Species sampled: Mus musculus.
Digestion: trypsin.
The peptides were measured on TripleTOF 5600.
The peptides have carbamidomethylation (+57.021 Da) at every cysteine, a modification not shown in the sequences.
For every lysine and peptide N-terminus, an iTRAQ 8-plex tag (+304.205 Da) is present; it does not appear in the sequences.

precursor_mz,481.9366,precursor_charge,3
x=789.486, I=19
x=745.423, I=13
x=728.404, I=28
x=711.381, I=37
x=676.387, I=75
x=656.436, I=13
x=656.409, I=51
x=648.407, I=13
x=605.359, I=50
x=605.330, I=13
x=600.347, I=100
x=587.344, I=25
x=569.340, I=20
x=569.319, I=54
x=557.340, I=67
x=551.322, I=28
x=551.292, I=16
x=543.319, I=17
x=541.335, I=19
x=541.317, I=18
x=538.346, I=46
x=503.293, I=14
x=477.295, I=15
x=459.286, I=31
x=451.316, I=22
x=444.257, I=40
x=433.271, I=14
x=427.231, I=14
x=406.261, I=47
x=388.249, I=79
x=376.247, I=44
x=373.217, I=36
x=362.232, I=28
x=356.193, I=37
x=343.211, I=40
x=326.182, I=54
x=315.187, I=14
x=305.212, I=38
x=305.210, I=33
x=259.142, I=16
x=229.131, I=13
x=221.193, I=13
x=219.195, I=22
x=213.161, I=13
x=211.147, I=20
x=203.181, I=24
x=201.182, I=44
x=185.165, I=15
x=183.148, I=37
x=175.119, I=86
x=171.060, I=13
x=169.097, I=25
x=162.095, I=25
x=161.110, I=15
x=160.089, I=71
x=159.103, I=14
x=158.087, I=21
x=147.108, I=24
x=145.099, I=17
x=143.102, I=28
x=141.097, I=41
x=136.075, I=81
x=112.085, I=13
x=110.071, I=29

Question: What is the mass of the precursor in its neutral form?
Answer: 1442.788 Da. Working: subtract the proton mass 1.00728 from the m/z, then multiply by 3.

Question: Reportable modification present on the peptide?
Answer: None.

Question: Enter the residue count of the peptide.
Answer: Length: 10 residues.

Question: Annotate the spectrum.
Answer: y1 175.12; y3 343.21; y5 543.32; y6 600.35; y7 728.40; b1 406.26; b2 569.32; y2-NH3 229.13; y3-NH3 326.18; y7-NH3 711.38; y7-NH3²⁺ 356.19; b2-H2O 551.32; a2 541.34; imm(R-NH3) 112.09; imm(Y) 136.08; cleaved tag 305.21

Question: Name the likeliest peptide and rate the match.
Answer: TYFQGSLPAR (good)

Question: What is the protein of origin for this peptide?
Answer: 2-iminobutanoate/2-iminopropanoate deaminase (Rida, P52760), residues 98 to 107.

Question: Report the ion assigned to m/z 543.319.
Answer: m/z 543.319: y5, the last 5 residues (SLPAR), charge 1+.